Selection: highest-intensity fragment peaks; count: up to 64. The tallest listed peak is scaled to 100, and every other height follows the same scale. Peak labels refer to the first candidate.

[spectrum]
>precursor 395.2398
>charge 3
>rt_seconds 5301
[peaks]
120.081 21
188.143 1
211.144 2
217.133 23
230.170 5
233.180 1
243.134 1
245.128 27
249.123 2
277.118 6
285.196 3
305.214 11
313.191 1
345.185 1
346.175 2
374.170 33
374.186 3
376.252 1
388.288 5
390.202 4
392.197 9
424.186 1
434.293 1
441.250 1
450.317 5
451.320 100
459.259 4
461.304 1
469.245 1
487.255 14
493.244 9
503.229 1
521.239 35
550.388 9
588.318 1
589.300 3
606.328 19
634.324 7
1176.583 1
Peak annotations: 120.081 [immonium F]; 217.133 [a2]; 243.134 [internal-EL]; 245.128 [b2]; 249.123 [internal-FE-CO]; 277.118 [internal-FE]; 305.214 [tag ion]; 374.170 [internal-PFE]; 374.186 [b3-H2O]; 390.202 [internal-FEL]; 392.197 [b3]; 434.293 [y1-NH3]; 451.320 [y1]; 487.255 [internal-PFEL]; 493.244 [a4]; 503.229 [b4-H2O]; 521.239 [b4]; 550.388 [y2]; 606.328 [a5]; 634.324 [b5]
Match: FPFELVK[+304.2071] [leaning, 80%]; else FPFEIVK[+304.2071] [doubtful, 20%]

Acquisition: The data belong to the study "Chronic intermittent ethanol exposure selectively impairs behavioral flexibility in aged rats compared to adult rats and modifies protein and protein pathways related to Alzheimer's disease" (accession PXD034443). The sample originates from Rattus norvegicus. Experimental condition: material: hippocampus; time: young adult (8 weeks old at start); tmt mix: ethanol gavage and water gavage rats; fraction: 8. Digestion of the proteins employed trypsin. Spectrometer: Q Exactive HF.